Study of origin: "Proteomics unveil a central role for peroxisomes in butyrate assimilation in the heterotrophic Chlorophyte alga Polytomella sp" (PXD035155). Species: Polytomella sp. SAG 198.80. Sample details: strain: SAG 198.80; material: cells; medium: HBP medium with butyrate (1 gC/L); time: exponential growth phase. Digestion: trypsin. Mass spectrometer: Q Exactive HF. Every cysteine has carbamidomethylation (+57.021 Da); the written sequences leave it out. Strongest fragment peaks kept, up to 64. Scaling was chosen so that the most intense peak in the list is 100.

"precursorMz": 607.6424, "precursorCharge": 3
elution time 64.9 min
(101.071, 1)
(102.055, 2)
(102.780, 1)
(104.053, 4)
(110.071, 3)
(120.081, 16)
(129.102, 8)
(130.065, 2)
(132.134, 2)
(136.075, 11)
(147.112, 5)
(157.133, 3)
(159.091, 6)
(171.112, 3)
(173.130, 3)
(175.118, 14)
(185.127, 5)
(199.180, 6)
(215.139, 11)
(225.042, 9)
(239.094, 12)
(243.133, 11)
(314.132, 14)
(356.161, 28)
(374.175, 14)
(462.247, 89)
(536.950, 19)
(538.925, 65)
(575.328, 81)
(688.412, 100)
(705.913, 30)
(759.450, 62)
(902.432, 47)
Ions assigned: {"a1": 102.055, "imm(M)": 104.053, "internal AL-CO": 157.133, "imm(W)": 159.091, "y1": 175.118, "internal AL": 185.127, "a2": 215.139, "b2": 243.133, "internal PTD": 314.132, "b3-H2O": 356.161, "b3": 374.175, "y3": 462.247, "y4": 575.328, "y5": 688.412, "y6": 759.450}
Best candidate: ELMMLPTDMALLWTR
Reliability: 0.99
Monoisotopic mass: 1819.9035 Da
Precursor mass error: +1.0 ppm
Matched intensity: 65%
Bonds covered: 7 of 14